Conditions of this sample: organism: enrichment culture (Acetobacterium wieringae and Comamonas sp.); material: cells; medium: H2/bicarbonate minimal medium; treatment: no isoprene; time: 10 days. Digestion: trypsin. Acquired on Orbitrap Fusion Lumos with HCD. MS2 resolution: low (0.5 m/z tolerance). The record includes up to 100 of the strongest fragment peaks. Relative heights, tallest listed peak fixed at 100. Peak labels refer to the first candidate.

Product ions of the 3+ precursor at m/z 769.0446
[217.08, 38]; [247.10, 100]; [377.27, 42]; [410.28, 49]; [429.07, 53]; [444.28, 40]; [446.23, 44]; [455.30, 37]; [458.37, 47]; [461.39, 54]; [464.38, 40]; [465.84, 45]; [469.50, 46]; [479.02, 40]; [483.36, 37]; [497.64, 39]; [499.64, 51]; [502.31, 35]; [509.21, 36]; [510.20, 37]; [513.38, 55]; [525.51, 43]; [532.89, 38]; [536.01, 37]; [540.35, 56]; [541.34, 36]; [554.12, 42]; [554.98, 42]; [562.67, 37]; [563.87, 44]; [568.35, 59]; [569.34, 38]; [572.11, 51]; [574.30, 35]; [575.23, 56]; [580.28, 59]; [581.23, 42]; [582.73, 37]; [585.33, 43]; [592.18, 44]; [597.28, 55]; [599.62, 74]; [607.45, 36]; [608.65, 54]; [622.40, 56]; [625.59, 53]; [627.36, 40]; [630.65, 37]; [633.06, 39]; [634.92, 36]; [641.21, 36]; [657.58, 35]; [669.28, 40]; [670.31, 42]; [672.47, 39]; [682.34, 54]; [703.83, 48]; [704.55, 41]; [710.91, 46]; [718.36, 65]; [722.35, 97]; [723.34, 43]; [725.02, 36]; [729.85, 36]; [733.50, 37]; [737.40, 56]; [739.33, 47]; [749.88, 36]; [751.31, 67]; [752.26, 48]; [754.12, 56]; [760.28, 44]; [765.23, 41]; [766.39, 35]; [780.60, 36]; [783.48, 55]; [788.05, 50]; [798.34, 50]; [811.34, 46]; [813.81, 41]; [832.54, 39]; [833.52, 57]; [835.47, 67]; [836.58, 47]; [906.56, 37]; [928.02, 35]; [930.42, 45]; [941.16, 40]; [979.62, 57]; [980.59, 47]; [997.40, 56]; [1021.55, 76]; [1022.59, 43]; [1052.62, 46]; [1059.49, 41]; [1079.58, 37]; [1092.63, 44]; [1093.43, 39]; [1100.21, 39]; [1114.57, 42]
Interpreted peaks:
- b(4), 444.28
- y(4), 446.23
- y(5), 575.23
- b(11)++, 607.45
- y(6), 722.35
- y(6) isotope, 723.34
- y(7), 835.47
- y(8), 906.56
- b(17)++, 930.42
- y(9), 1021.55
- y(10), 1092.63
- y(10) isotope, 1093.43
- b(10), 1114.57
Peptide matches:
1. VENTQDQLGEVADALFEIADK - very strong
PTMs: none
Elemental formula: C99H157N25O38
Calculated monoisotopic mass: 2304.1121 Da
Cleavages seen: 9 of 20
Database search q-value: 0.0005
Neutral mass: 2304.112 Da